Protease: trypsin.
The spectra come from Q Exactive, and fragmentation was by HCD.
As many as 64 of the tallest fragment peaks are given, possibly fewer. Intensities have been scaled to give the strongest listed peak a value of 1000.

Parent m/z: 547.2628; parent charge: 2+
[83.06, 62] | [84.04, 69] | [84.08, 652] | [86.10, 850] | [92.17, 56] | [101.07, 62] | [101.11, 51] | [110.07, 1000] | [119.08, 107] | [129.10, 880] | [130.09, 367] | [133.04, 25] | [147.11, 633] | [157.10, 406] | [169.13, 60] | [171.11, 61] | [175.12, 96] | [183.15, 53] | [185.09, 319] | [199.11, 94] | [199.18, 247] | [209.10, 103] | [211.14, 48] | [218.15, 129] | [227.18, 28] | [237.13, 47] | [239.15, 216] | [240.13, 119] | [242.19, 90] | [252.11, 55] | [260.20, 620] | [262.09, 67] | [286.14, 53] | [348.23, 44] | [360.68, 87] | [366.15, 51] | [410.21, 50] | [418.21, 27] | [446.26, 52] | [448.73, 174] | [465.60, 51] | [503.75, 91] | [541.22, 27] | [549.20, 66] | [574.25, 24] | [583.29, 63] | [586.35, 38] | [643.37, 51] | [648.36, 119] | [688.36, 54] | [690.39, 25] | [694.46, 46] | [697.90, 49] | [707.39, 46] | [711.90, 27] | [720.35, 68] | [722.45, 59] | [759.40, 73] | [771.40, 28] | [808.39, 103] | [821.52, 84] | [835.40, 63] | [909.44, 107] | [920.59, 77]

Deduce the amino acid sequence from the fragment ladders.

Given a precursor m/z of 547.2628 and a charge of 2+, the neutral mass equals 1092.511 Da.

The y series is read from the C-terminus and starts from water plus a proton (19.018):
y1 147.11: +128.09 = K
y2 260.20: +113.09 = L/I
y? 446.26: +186.06 = a gap consistent with W, or A + D, or E + G
y? 648.36: +202.10 = possibly T + T
y? 808.39: +160.03 = C(+57.02)
y? 909.44: +101.05 = T
From the last y ion to the whole peptide (MH+): 184.08 = a gap consistent with P + S

b series | from N-terminus | start H+ (1.007):
b2 185.09: +184.08 = a gap consistent with P + S
b3 286.14: +101.05 = T

Result: [gap 184.08]TC(cam)[gap 202.10][gap 186.06]LK, incomplete where a mass is shown. Mass does not tell L from I, so L stands for either.

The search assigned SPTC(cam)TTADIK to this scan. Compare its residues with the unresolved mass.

Gap 184.08 -> SP (184.085)
Gap 202.10 -> TT (202.095)
Gap 186.06 -> AD (186.064)
The peptide's calculated mass is 1092.512 Da.

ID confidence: high
Peak labels:
imm. K-NH3: 84.08
imm. L/I: 86.10
imm. K: 101.11
y1-H2O: 129.10
y1-NH3: 130.09
imm. C(cam): 133.04
y1: 147.11
a2: 157.10
b2: 185.09
y2-H2O: 242.19
y2: 260.20
b3: 286.14
y4: 446.26
y9++: 503.75
y6: 648.36
y7: 808.39
y8: 909.44
Apparently also in the isolation window: LIERPIVVHNNHAK (3+, m/z 547.32): y2 218.15, b2 227.18, y5 583.29, y6 720.35, b6 722.45, b7 821.52, b8 920.59